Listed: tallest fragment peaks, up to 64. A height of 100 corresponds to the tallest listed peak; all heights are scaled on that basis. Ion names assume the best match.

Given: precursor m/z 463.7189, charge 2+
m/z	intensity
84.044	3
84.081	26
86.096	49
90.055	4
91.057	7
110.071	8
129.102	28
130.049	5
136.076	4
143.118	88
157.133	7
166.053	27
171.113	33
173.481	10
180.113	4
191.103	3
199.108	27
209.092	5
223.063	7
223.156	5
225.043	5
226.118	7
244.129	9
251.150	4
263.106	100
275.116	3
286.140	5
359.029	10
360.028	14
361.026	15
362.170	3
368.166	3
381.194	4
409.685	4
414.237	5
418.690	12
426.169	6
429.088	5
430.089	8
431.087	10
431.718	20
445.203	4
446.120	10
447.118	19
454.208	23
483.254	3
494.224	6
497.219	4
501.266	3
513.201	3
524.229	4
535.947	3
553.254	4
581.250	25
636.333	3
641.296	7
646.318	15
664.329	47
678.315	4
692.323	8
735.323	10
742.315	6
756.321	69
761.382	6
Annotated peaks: 166.05 [y1], 263.11 [y2], 426.17 [y3], 513.20 [y4], 641.30 [y5], 756.32 [y6], 171.11 [b2], 286.14 [b3], 414.24 [b4], 501.27 [b5], 664.33 [b6], 761.38 [b7], 381.19 [b7(2+)], 362.17 [y3-64], 692.32 [y6-64], 199.11 [b4-17(2+)], 483.25 [b5-18], 646.32 [b6-18], 143.12 [a2], 636.33 [a6], 431.72 [parent-64(2+)], 244.13 [int. DK], 494.22 [int. DKSY], 84.08 [Imm-K-17], 86.10 [Imm-L/I], 136.08 [Imm-Y]
Interpretation: GLDKSYPM(ox)
Est. probability: 99%
Mods: oxidation on M8 | Molecular formula: C40H63N9O14S | Theoretical neutral mass: 925.4215 Da | Mass error: +1.9 ppm | Backbone bonds with an ion: 6 of 7 | Source protein: Tensin-1 (TNS1, Q9HBL0) | Residues: 668-675 | Protein's organism: Homo sapiens | Observed mass: 925.423 Da | Order not shown by the fragments: G1-L2

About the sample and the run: The sample is from Homo sapiens. Experimental condition: run type: fraction series; strain: SK-N-MC expressing HLA-A*02:01; material: cells; health: Ewing sarcoma; treatment: interferon gamma; dose: 100 IU/mL; time: 24 h; extract: HLA class I peptides (bb7.2 immunoprecipitation); fraction: 4. Measurement was carried out with no protease digestion. The spectra come from Orbitrap Fusion, and fragmentation was by HCD.